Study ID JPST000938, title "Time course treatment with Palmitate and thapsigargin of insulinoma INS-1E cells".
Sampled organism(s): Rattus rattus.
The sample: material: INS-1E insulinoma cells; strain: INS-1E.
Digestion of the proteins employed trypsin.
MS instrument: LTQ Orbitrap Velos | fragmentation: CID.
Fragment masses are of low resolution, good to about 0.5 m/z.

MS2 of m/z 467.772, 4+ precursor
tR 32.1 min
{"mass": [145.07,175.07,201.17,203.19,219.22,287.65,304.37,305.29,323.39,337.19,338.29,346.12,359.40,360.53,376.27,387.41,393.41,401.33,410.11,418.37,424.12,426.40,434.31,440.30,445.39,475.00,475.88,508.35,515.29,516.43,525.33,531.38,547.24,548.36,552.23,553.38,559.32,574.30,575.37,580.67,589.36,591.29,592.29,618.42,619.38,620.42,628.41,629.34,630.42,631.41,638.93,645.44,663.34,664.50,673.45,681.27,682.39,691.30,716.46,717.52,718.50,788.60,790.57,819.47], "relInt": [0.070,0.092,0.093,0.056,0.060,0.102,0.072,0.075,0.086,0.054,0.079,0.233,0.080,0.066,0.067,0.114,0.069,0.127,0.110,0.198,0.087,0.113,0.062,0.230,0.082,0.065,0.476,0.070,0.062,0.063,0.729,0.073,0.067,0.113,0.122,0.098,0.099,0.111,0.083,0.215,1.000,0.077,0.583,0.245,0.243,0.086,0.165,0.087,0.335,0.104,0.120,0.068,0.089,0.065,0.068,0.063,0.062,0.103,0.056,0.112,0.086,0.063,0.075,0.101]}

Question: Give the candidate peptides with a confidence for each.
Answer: [iTRAQ8plex]-GTEVQVDDIK[iTRAQ8plex]R (confidence 99%)

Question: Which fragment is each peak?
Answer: y1 = 175.07, y2++ = 304.37, b5-H2O++ = 401.33, b5++ = 410.11, y4++ = 418.37, y8+++ = 426.40, y5++ = 475.88, y6++ = 525.33, b3-H2O = 574.30, y7++ or y2-H2O = 589.36, b3 = 592.29, y8++ = 638.93, a4 = 663.34, b4-H2O = 673.45, b4 = 691.30, b5 = 819.47

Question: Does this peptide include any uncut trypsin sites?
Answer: Yes; the enzyme missed 1, after K10.

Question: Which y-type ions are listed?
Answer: y1, y2, y4, y5, y6 and y8.

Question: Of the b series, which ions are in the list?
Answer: b3, b4 and b5.

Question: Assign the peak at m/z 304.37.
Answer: The signal at m/z 304.37 is annotated y2++: the last 2 residues (KR), charge 2+.